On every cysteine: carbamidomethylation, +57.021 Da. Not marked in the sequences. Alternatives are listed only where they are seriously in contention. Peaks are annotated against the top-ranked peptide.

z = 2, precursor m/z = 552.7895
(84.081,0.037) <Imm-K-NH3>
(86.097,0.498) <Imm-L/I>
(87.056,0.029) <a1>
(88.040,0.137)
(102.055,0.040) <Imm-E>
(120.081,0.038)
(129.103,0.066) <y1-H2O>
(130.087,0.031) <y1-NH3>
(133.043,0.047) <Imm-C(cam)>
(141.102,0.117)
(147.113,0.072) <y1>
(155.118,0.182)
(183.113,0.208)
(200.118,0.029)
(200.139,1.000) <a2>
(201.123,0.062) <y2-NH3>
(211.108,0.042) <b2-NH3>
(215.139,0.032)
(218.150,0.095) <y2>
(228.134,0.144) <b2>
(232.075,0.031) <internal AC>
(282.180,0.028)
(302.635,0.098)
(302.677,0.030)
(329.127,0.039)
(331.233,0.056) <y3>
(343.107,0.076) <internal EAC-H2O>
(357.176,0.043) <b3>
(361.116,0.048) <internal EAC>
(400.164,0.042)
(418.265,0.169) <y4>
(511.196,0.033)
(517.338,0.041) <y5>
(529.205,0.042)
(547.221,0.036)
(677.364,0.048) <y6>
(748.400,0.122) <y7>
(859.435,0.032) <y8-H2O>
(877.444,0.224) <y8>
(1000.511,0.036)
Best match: NIEACVSIAK 0.99
Chemical formula: C46H81N13O16S; Calculated mass: 1103.5645 Da; Mass error: -0.0 ppm; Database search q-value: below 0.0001; From protein: T-complex protein 1 subunit theta (EmuJ_000683800, A0A068YAT9); Protein positions: 32-41; Protein's organism: Echinococcus multilocularis; Observed mass: 1103.564 Da

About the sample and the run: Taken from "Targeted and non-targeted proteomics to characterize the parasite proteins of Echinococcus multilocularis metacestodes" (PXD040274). Taxon: Echinococcus multilocularis. Recorded for this sample: material: metacestode vesicle tissue; method: nanoLC C18, Q Exactive, data-dependent label-free. The proteins underwent trypsin digestion. The experiment used HCD for fragmentation.